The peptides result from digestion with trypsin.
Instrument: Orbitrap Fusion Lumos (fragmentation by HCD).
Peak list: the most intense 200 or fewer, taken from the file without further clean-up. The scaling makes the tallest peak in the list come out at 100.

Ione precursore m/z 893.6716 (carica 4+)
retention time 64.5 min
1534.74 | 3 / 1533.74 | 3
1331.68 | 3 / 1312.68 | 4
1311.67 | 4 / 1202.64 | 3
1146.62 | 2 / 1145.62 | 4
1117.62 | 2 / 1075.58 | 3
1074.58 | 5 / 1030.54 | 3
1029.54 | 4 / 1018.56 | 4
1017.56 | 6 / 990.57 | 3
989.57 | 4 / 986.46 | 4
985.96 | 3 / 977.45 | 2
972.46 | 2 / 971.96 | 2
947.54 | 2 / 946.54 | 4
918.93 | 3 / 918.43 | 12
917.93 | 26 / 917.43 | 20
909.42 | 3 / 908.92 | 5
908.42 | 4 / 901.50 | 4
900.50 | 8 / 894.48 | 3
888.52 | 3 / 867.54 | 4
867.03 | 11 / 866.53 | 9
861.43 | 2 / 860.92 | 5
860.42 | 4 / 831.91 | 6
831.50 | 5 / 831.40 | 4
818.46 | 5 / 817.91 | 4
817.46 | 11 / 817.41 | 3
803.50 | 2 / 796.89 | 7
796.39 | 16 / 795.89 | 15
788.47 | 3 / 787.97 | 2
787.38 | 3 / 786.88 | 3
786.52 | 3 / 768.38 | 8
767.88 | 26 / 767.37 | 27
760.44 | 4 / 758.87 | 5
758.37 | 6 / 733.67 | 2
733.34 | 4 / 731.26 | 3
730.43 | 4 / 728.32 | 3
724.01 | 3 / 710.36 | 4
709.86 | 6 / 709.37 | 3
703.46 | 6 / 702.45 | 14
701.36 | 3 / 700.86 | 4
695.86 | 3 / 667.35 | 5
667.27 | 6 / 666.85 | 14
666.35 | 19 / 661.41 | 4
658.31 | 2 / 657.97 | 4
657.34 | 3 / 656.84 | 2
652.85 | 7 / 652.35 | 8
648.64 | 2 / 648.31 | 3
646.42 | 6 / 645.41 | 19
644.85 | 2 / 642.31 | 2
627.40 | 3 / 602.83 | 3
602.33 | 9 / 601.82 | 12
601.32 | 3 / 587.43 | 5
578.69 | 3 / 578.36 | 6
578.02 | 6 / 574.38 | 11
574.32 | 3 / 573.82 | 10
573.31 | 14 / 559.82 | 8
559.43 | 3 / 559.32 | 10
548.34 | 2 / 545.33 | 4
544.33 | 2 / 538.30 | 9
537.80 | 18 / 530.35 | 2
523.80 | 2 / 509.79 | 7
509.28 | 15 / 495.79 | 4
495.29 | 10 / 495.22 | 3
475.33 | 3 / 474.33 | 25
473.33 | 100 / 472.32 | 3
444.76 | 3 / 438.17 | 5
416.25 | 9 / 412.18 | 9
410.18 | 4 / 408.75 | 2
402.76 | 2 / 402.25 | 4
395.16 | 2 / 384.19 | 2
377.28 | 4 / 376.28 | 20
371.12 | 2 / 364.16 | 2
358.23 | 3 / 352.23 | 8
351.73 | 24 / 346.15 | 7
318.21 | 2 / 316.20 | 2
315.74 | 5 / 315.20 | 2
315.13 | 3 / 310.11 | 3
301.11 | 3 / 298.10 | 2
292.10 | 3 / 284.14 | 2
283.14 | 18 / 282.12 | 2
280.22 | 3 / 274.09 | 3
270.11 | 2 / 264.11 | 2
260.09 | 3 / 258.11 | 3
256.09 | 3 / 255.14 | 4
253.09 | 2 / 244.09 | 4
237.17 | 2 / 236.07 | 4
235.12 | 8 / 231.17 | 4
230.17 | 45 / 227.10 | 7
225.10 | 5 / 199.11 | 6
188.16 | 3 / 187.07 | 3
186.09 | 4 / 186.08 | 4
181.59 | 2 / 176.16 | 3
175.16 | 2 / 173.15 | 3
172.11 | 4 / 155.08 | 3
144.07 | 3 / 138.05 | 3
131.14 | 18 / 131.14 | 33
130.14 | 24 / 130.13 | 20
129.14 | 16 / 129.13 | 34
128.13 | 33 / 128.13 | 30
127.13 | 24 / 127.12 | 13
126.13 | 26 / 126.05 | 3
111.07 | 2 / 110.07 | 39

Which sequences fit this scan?
[TMT6plex]-K[TMT6plex]DEGEGAGESDGAGDHPEPGQEM[Oxidation]GDATPK[TMT6plex] (secure, 99%)

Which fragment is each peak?
* 376.28 = y1 +K[TMT6plex]
* 473.33 = y2 +P
* 237.17 = y2^2
* 574.38 = y3 +T
* 645.41 = y4 +A
* 760.44 = y5 +D
* 817.46 = y6 +G
* 587.43 = b1 +[TMT6plex]-K[TMT6plex]
* 702.45 = b2 +D
* 351.73 = b2^2
* 831.50 = b3 +E
* 416.25 = b3^2
* 888.52 = b4 +G
* 444.76 = b4^2
* 1017.56 = b5 +E
* 509.28 = b5^2
* 1074.58 = b6 +G
* 537.80 = b6^2
* 1145.62 = b7 +A
* 573.31 = b7^2
* 1202.64 = b8 +G
* 601.82 = b8^2
* 1331.68 = b9 +E
* 666.35 = b9^2
* 709.86 = b10^2 +S
* 1533.74 = b11 +D
* 767.37 = b11^2
* 795.89 = b12^2 +G
* 831.40 = b13^2 +A
* 917.43 = b15^2 +GD
* 985.96 = b16^2 +H
* 627.40 = y4-18
* 900.50 = y7-64
* 1029.54 = y8-64
* 1311.67 = y11-64
* 657.34 = b9-18^2
* 700.86 = b10-18^2
* 758.37 = b11-18^2
* 786.88 = b12-18^2
* 908.42 = b15-18^2
* 908.92 = b15-17^2
* 977.45 = b16-17^2
* 559.43 = a1
* 803.50 = a3
* 989.57 = a5
* 1117.62 = a7
* 155.08 = int PG
* 186.09 = int GQ
* 187.07 = int EG
* 199.11 = int TP
* 225.10 = int DH-28
* 227.10 = int PE
* 235.12 = int HP
* 244.09 = int GEG
* 253.09 = int DH
* 258.11 = int QE
* 260.09 = int SDG
* 283.14 = int PGQ
* 301.11 = int DGAG
* 310.11 = int GDH
* 315.13 = int GQE
* 346.15 = int HPE-18
* 364.16 = int HPE
* 412.18 = int EPGQ
* 110.07 = imm. H
* 230.17 = whole tag
* 126.13 = reporter ion
* 127.12 = reporter ion
* 127.13 = reporter ion
* 128.13 = reporter ion
* 128.13 = reporter ion
* 129.13 = reporter ion
* 129.14 = reporter ion
* 130.13 = reporter ion
* 130.14 = reporter ion
* 131.14 = reporter ion
* 131.14 = reporter ion
* 111.07 = imm. H isotope
* 231.17 = whole tag isotope
* 284.14 = int PGQ isotope
* 352.23 = b2^2 isotope
* 377.28 = y1 isotope
* 474.33 = y2 isotope
* 475.33 = y2 2nd isotope
* 509.79 = b5^2 isotope
* 538.30 = b6^2 isotope
* 573.82 = b7^2 isotope
* 574.32 = b7^2 2nd isotope
* 602.33 = b8^2 isotope
* 602.83 = b8^2 2nd isotope
* 646.42 = y4 isotope
* 666.85 = b9^2 isotope
* 667.35 = b9^2 2nd isotope
* 701.36 = b10-18^2 isotope
* 703.46 = b2 isotope
* 710.36 = b10^2 isotope
* 758.87 = b11-18^2 isotope
* 767.88 = b11^2 isotope
* 768.38 = b11^2 2nd isotope
* 787.38 = b12-18^2 isotope
* 796.39 = b12^2 isotope
* 796.89 = b12^2 2nd isotope
* 818.46 = y6 isotope
* 831.91 = b13^2 isotope
* 901.50 = y7-64 isotope
* 909.42 = b15-17^2 isotope
* 917.93 = b15^2 isotope
* 918.43 = b15^2 2nd isotope
* 918.93 = b15^2 3rd isotope
* 986.46 = b16^2 isotope
* 990.57 = a5 isotope
* 1018.56 = b5 isotope
* 1030.54 = y8-64 isotope
* 1075.58 = b6 isotope
* 1146.62 = b7 isotope
* 1312.68 = y11-64 isotope
* 1534.74 = b11 isotope

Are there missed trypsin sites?
Cleavage did not occur after K1; the total is 1.

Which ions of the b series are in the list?
b1, b2, b3, b4, b5, b6, b7, b8, b9, b10, b11, b12, b13, b15 and b16.